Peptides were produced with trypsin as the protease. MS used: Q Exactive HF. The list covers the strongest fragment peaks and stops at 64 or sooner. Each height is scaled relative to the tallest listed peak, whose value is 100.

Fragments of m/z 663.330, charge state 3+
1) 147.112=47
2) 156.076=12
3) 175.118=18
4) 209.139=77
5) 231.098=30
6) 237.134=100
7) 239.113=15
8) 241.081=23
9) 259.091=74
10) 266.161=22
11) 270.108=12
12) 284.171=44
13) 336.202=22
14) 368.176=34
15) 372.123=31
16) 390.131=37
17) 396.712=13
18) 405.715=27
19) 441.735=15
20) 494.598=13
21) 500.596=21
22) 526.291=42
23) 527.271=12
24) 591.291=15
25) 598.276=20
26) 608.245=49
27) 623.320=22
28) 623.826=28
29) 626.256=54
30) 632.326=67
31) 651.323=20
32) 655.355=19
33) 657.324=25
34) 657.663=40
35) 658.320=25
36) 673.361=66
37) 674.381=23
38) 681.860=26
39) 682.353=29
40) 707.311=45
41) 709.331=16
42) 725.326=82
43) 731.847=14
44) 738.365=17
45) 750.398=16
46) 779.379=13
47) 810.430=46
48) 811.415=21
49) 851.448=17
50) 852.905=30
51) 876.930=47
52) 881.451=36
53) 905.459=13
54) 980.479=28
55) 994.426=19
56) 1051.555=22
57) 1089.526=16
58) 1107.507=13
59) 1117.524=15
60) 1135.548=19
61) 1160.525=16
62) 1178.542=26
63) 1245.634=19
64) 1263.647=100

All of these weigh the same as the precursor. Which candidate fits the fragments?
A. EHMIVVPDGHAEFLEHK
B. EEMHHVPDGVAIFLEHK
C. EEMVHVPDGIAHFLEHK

EEMVHVPDGIAHFLEHK, option C.

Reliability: confident
Peaks accounted for: 147.11 y1; 284.17 y2; 526.29 y4; 673.36 y5; 810.43 y6; 405.72 y6++; 881.45 y7; 1051.56 y9; 1263.65 y11; 632.33 y11++; 681.86 y12++; 750.40 y13++; 259.09 b2; 390.13 b3; 626.26 b5; 725.33 b6; 994.43 b9; 1107.51 b10; 1178.54 b11; 731.85 b13++; 852.91 b15++; 266.16 y2-H2O; 655.36 y5-H2O; 396.71 y6-H2O++; 1245.63 y11-H2O; 623.32 y11-H2O++; 241.08 b2-H2O; 372.12 b3-H2O; 608.25 b5-H2O; 707.31 b6-H2O; 1160.53 b11-H2O; 779.38 b14-H2O++; 231.10 a2; 657.32 precursor-H2O+++; 209.14 internal-VH-CO; 237.13 internal-VH; 270.11 internal-PDG; 336.20 internal-VHV; 368.18 internal-MVH; 591.29 internal-PDGIAH; 623.83 y11-H2O++ iso1; 657.66 precursor-H2O+++ iso1